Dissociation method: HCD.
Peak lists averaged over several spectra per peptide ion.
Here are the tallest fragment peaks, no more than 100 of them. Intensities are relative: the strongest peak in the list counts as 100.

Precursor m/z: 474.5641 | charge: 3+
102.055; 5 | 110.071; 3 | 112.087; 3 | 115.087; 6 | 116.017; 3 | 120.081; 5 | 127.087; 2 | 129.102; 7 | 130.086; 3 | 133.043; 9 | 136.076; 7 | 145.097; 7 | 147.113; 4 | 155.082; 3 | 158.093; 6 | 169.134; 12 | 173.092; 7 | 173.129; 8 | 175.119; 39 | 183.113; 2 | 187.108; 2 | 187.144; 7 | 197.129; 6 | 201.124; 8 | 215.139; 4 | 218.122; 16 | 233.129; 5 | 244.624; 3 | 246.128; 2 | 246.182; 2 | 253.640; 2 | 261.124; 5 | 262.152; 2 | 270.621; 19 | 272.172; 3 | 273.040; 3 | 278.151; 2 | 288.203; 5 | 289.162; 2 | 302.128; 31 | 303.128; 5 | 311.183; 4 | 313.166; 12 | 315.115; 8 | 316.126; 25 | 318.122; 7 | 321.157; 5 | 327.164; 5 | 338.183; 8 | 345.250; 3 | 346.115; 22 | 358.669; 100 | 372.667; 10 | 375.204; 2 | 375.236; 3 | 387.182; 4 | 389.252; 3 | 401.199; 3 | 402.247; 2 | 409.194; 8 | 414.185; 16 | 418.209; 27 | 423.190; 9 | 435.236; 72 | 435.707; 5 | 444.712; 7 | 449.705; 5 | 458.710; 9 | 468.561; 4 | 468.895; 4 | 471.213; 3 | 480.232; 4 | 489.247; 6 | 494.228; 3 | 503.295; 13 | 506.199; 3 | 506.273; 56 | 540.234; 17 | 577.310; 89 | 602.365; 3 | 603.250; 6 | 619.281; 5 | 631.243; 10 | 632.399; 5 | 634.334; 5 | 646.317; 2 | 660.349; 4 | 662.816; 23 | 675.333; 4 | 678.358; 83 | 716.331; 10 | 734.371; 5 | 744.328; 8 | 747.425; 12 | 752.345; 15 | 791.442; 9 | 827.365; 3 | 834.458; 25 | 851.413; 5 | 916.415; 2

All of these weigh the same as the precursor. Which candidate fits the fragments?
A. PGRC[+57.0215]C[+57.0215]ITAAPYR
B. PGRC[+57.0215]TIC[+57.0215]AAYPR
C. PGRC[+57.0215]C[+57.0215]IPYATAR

A - PGRC[+57.0215]C[+57.0215]ITAAPYR.

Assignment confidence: 99%
Peak identities: R-17 immonium 112.087, a2 127.087, C(cam) immonium 133.043, Y immonium 136.076, int TA-28 145.097, b2 155.082, y1-17 158.093, int TA 173.092, y1 175.119, int IT-28 187.144, int IT-18 197.129, int IT 215.139, y3^2 218.122, int PY-28 233.129, y4^2 253.640, int PY 261.124, y5^2 289.162, b3 311.183, b5^2 316.126, y2-17 321.157, y2 338.183, b6^2 372.667, b7-18^2 414.185, y3-17 418.209, b7^2 423.190, y3 435.236, b8-18^2 449.705, b8^2 458.710, parent-18^3 468.561, parent-18^3 isotope 468.895, b4 471.213, y4-17 489.247, b9^2 494.228, y4 506.273, y5 577.310, a5 603.250, b5 631.243, y6-18 660.349, y11^2 662.816, y6 678.358, a6 716.331, b6 744.328, y7 791.442, b7-18 827.365, b8 916.415